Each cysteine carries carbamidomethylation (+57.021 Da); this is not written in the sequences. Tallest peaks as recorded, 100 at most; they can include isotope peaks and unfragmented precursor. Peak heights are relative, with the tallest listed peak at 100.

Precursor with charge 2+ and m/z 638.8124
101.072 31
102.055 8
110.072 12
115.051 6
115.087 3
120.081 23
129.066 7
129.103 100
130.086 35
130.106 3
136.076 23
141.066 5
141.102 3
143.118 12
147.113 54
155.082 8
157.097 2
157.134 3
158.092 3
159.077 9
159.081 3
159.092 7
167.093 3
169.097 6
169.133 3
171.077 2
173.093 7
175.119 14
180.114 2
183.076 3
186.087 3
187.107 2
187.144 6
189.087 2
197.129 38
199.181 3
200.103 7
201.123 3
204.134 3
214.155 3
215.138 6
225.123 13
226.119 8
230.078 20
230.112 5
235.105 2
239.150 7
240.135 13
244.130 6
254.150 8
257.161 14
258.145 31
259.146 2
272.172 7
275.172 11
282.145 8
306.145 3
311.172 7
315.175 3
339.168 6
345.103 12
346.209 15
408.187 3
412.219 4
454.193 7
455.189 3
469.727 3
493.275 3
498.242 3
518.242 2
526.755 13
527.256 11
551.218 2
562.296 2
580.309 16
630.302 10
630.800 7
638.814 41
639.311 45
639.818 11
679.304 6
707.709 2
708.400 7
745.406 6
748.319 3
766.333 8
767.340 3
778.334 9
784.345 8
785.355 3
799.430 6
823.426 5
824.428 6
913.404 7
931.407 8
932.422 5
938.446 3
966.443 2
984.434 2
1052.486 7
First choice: (pyro)-QIGGDDKSFAQK
P(correct): 99%
Modifications: cyclisation to pyroglutamate on the N-terminus | Chemical formula: C55H85N15O20 | Calculated monoisotopic mass: 1275.6095 Da | Precursor error: +0.6 ppm | Share of listed intensity explained: 73% | Cleavages seen: 10 of 11 | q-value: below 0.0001 | Protein match: NAD(P)-binding domain-containing protein (PTTT1_LOCUS31397, A0A8J9SAC1) | Protein positions: 65-76 | Measured neutral mass: 1275.610 Da
Peak annotations: 147.113 -> y1 +K, 275.172 -> y2 +Q, 346.209 -> y3 +A, 493.275 -> y4 +F, 580.309 -> y5 +S, 708.400 -> y6 +K, 823.426 -> y7 +D, 412.219 -> y7++, 938.446 -> y8 +D, 469.727 -> y8++, 498.242 -> y9++ +G, 1052.486 -> y10 +G, 526.755 -> y10++, 225.123 -> b2 +(pyro)-QI, 282.145 -> b3 +G, 339.168 -> b4 +G, 454.193 -> b5 +D, 784.345 -> b8 +DKS, 931.407 -> b9 +F, 129.103 -> y1-H2O, 130.086 -> y1-NH3, 257.161 -> y2-H2O, 258.145 -> y2-NH3, 562.296 -> y5-H2O, 518.242 -> y10-NH3++, 551.218 -> b6-H2O, 679.304 -> b7-H2O, 766.333 -> b8-H2O, 913.404 -> b9-H2O, 984.434 -> b10-H2O, 197.129 -> a2, 254.150 -> a3, 311.172 -> a4, 630.302 -> precursor-NH3++, 638.814 -> precursor++, 115.051 -> int GG, 200.103 -> int AQ, 230.078 -> int GGD, 235.105 -> int SF, 244.130 -> int DK, 306.145 -> int SFA, 345.103 -> int GGDD, 101.072 -> Imm-Q, 120.081 -> Imm-F, 130.106 -> y1-H2O M+1, 259.146 -> y2-NH3 M+1, 527.256 -> y10++ M+1, 630.800 -> precursor-NH3++ M+1, 639.311 -> precursor++ M+1, 639.818 -> precursor++ M+2, 767.340 -> b8-H2O M+1, 785.355 -> b8 M+1, 824.428 -> y7 M+1

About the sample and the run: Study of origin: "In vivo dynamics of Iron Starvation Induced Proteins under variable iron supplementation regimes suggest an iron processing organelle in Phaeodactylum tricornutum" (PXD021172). Biological source: Phaeodactylum tricornutum. Sample details: material: cells. Proteins were proteolysed with trypsin. Mass spectrometer: Q Exactive Plus.